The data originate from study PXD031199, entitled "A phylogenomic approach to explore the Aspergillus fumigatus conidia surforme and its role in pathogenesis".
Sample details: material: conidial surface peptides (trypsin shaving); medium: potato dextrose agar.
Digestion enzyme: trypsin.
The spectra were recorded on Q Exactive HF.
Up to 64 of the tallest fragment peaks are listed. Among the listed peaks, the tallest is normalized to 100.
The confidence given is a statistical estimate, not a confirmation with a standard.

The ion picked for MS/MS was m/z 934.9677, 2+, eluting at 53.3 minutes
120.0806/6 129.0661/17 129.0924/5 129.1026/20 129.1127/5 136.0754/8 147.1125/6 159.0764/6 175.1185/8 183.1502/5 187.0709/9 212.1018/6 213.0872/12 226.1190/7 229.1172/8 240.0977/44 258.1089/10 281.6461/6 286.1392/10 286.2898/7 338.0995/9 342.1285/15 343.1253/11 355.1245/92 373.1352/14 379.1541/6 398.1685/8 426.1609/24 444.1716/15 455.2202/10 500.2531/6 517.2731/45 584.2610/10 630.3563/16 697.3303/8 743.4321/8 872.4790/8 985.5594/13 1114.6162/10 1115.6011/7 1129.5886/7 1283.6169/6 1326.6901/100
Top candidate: EQDAVPDEIEIIPTGSR [99%]
Mass error: +2.4 ppm; Explained intensity: 71%; Neutral mass: 1867.921 Da; Order not shown by the fragments: E1-Q2, P6-D7, P13-S16
Peak labels:
120.0806/6(?) 129.0661/17(?) 129.0924/5(?) 129.1026/20(?) 129.1127/5(immonium R) 136.0754/8(?) 147.1125/6(?) 159.0764/6(internal TG) 175.1185/8(y1) 183.1502/5(?) 187.0709/9(internal DA) 212.1018/6(?) 213.0872/12(internal PD) 226.1190/7(?) 229.1172/8(?) 240.0977/44(b2-H2O) 258.1089/10(b2) 281.6461/6(?) 286.1392/10(internal DAV) 286.2898/7(?) 338.0995/9(?) 342.1285/15(internal PDE) 343.1253/11(?) 355.1245/92(b3-H2O) 373.1352/14(b3) 379.1541/6(?) 398.1685/8(?) 426.1609/24(b4-H2O) 444.1716/15(b4) 455.2202/10(?) 500.2531/6(?) 517.2731/45(y5) 584.2610/10(?) 630.3563/16(y6) 697.3303/8(?) 743.4321/8(y7) 872.4790/8(y8) 985.5594/13(y9) 1114.6162/10(y10) 1115.6011/7(?) 1129.5886/7(?) 1283.6169/6(?) 1326.6901/100(y12)